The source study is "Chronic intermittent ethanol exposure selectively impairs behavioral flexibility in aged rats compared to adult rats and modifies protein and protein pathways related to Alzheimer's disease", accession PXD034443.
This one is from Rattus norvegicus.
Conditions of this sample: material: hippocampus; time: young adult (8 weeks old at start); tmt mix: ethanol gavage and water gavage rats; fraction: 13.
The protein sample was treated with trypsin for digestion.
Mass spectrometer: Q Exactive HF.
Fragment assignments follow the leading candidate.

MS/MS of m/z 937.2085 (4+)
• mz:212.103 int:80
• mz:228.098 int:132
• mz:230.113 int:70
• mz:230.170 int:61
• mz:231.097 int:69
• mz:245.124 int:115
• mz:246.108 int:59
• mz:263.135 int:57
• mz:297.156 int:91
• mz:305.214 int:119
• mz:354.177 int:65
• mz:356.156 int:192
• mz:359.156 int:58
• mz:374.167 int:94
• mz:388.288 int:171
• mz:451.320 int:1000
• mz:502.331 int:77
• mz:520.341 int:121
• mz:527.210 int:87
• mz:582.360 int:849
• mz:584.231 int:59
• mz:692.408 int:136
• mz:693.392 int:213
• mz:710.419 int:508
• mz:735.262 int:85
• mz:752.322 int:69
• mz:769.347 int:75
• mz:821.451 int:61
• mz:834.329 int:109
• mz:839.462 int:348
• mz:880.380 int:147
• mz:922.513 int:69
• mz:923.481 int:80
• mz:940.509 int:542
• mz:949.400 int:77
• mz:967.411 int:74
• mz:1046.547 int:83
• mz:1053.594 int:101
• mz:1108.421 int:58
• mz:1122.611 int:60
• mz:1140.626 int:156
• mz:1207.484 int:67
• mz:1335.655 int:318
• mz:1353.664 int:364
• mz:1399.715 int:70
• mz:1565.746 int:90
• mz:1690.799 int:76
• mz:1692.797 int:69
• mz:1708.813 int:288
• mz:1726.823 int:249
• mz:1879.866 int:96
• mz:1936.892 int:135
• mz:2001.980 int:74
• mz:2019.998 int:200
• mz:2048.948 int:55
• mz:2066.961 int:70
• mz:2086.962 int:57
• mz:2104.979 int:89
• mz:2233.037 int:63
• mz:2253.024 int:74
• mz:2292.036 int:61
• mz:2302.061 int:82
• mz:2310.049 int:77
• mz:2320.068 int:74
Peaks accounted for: 451.320 y1 +K(+304.21); 582.360 y2 +M; 710.419 y3 +Q; 839.462 y4 +E; 940.509 y5 +T; 1053.594 y6 +L; 1140.626 y7 +S; 2019.998 y17; 246.108 b3 +SGT; 374.167 b4 +Q; 1108.421 b11; 1207.484 b12 +V; 1726.823 b14 +SK(+304.21); 2066.961 b18; 2253.024 b20 +GE; 2310.049 b21 +G; 692.408 y3-H2O; 693.392 y3-NH3; 821.451 y4-H2O; 923.481 y5-NH3; 1122.611 y7-H2O; 2001.980 y17-H2O; 228.098 b3-H2O; 356.156 b4-H2O; 1708.813 b14-H2O; 2048.948 b18-H2O; 2292.036 b21-H2O; 212.103 internal-TQ-H2O; 230.113 internal-TQ; 231.097 internal-TE; 297.156 internal-PAQ; 354.177 internal-GPAQ; 359.156 internal-TEQ; 502.331 internal-SK(+304.21)-H2O; 520.341 internal-SK(+304.21); 527.210 internal-PDGAGE; 305.214 cleaved tag
Peptide candidates:
- SGTQPSSC(+57.02)SSEVSK(+304.21)PDGAGEGPAQSLTEQMK(+304.21)	99%
Calculated mass: 3744.8068 Da
Protein: Sequestosome-1 (Sqstm1, O08623)
Residues: 281-311
Taxon: Rattus norvegicus
Precursor neutral mass: 3744.805 Da
Order not shown by the fragments: S1-T3, P5-E11, S13-K14, P15-A18, G19-E20, P22-Q24